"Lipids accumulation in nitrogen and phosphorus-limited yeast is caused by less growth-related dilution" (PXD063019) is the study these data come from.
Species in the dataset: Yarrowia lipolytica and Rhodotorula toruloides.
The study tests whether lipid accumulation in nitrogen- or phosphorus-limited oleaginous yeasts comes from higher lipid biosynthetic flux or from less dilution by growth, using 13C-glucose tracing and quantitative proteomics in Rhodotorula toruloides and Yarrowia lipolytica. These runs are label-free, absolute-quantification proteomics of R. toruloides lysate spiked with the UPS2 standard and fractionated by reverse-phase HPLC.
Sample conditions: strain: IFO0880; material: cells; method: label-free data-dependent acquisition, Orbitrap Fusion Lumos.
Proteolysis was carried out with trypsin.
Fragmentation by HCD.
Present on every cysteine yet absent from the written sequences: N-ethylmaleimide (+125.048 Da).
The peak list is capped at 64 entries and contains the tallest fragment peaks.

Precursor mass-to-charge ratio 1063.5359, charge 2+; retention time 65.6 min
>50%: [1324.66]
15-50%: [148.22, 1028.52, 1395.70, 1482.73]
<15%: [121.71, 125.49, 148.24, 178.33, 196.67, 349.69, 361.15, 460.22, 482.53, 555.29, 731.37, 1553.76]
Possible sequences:
1. SMAAVLASAPAQPQQEWNVK [highly likely, 90%]
Matched intensity: 68%; Backbone bonds with an ion: 7 of 19; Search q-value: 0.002; Cleavage: one end was not made by the enzyme; Order not shown by the fragments: S1-A4, P10-Q12, P13-K20
Fragment annotation: 1028.52 y_8, 1324.66 y_11 +PAQ, 1395.70 y_12 +A, 1482.73 y_13 +S, 1553.76 y_14 +A, 361.15 b_4, 460.22 b_5 +V, 731.37 b_8 +LAS, 555.29 b_6-H2O